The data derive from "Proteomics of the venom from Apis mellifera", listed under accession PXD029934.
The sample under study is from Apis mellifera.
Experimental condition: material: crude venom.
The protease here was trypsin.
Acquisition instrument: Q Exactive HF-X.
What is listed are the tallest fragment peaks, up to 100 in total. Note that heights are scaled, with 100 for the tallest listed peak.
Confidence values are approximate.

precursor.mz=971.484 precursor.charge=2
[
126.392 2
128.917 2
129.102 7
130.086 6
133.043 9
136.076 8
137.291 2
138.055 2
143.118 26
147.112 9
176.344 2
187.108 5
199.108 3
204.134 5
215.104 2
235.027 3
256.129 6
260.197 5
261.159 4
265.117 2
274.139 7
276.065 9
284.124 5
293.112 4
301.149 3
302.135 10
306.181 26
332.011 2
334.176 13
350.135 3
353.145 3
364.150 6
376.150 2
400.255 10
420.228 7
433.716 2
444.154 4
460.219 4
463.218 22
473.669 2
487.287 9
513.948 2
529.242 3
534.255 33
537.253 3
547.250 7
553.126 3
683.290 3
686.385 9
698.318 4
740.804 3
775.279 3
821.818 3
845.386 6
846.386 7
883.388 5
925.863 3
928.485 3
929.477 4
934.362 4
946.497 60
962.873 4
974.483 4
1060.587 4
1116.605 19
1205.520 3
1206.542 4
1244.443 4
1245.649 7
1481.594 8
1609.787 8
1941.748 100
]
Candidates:
1. (cam)-LYEAYEGIPYAQSPVGK 75%
Measured neutral mass: 1940.953 Da
Assigned peaks: y1-H2O (129.102) | y1-NH3 (130.086) | immonium Y (136.076) | a1 (143.118) | y1 (147.112) | y2-NH3 (187.108) | y2 (204.134) | internal-YE-CO (265.117) | internal-YE (293.112) | a2 (306.181) | b2 (334.176) | internal-YEG (350.135) | internal-YEA (364.150) | y4 (400.255) | internal-PYAQ (460.219) | b3 (463.218) | y5 (487.287) | b4 (534.255) | internal-PYAQS (547.250) | y7 (686.385) | b7 (883.388) | y9-H2O (928.485) | y9-NH3 (929.477) | y9 (946.497) | y11 (1116.605) | y12 (1245.649)